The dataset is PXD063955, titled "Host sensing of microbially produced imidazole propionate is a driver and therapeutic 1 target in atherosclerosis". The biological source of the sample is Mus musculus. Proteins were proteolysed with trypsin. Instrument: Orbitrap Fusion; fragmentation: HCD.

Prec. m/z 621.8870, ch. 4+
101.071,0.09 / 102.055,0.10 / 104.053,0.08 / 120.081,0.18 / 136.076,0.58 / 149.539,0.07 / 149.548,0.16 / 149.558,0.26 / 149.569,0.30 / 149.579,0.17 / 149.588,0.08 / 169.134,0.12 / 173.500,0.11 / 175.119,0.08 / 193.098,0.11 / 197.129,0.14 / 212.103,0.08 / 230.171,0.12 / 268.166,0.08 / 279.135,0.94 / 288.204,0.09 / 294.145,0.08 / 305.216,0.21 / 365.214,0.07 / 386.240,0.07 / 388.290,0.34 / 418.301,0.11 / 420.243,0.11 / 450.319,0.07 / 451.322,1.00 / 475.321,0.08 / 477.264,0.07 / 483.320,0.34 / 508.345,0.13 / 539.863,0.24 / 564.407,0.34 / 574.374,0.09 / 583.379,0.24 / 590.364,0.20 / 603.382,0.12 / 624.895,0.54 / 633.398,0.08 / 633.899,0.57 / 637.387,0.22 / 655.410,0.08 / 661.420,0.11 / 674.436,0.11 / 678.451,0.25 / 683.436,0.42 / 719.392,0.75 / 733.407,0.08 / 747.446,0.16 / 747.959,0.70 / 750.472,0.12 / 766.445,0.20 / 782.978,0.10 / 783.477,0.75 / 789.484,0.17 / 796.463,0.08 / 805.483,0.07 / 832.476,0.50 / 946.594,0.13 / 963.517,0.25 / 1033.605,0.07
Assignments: 451.32 y1 | 783.48 b9^2 | 747.96 b8^2 | 633.90 b6^2 | 624.90 b6-H2O^2 | 683.44 b7^2 | 483.32 b3^2 | 564.41 y2 | 678.45 y3 | 539.86 b4^2 | 583.38 b5^2 | 305.22 tag ion | 789.48 y4-NH3 | 418.30 b1 | 661.42 y3-NH3 | 674.44 b7-H2O^2 | 102.06 immonium E | 101.07 immonium Q | 574.37 b5-H2O^2
Peptide call: [TMTpro]-IK[TMTpro]DLSTVEALQNLK[TMTpro] (confidence 0.99)
Formula: C93[13C]21H197N21[15N]6O32
Share of listed intensity explained: 45%
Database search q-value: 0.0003
Protein: Acidic leucine-rich nuclear phosphoprotein 32 family member E (Anp32e, P97822)
Observed mass: 2483.519 Da